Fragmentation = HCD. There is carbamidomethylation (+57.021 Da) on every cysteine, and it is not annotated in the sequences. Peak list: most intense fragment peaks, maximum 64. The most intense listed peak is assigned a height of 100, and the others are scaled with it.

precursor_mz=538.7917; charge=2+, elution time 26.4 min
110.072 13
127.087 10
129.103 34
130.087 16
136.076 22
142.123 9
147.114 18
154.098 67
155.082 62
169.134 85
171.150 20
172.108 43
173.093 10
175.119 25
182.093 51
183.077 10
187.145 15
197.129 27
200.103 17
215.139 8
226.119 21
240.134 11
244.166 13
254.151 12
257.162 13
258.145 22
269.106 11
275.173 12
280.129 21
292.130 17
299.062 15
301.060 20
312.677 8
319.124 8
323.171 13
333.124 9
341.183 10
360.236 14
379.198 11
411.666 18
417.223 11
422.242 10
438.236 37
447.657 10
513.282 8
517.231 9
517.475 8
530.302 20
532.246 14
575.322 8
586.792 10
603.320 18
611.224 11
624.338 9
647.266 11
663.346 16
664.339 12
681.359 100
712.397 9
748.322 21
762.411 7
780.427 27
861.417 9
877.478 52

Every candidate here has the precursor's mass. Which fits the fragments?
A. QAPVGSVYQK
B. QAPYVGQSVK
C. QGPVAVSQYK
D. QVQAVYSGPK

Option: A; peptide: QAPVGSVYQK. Matched b and y fragment ions: 9 for A, 4 for B, 4 for C and 2 for D.

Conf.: 0.99
Matched peaks: 147.114 = y1, 275.173 = y2, 438.236 = y3, 624.338 = y5, 681.359 = y6, 341.183 = y6^2, 780.427 = y7, 877.478 = y8, 200.103 = b2, 129.103 = y1-H2O, 130.087 = y1-NH3, 257.162 = y2-H2O, 258.145 = y2-NH3, 663.346 = y6-H2O, 664.339 = y6-NH3, 762.411 = y7-H2O, 182.093 = b2-H2O, 183.077 = b2-NH3, 280.129 = b3-NH3, 379.198 = b4-NH3, 172.108 = a2, 169.134 = internal PV-CO, 197.129 = internal PV, 254.151 = internal PVG, 292.130 = internal YQ, 136.076 = Imm-Y